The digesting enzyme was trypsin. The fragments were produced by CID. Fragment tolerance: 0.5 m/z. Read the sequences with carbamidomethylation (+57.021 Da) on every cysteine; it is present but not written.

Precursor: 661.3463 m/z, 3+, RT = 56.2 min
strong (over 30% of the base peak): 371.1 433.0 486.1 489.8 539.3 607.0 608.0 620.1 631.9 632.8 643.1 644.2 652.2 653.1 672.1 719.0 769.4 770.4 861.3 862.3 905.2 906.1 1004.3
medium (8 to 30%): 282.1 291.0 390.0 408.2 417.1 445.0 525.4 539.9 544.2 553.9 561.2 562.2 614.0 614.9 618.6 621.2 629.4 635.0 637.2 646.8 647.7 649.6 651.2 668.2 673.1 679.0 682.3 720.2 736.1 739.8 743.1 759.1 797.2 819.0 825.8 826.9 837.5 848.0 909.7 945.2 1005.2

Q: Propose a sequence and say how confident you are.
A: YPALPGHEIVGEVTEVGSK
Certainty: very high, 99%
Lower-ranked matches: none close

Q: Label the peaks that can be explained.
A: 291.0 [y3], 390.0 [y4], 620.1 [y6], 719.0 [y7], 905.2 [y9], 1004.3 [y10], 769.4 [y15^2], 825.8 [y16^2], 861.3 [y17^2], 607.0 [y18^3], 445.0 [b4], 736.1 [b7], 433.0 [b8^2], 489.8 [b9^2], 539.3 [b10^2], 632.8 [b12^2], 621.2 [y6 13C], 906.1 [y9 13C], 1005.2 [y10 13C]

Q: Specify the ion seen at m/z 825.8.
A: The ion at m/z 825.8 is y16^2, corresponding to the last 16 residues (LPGHEIVGEVTEVGSK), charge 2+.

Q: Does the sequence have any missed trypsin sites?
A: Zero.

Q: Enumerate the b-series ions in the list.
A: b4, b7, b8, b9, b10 and b12.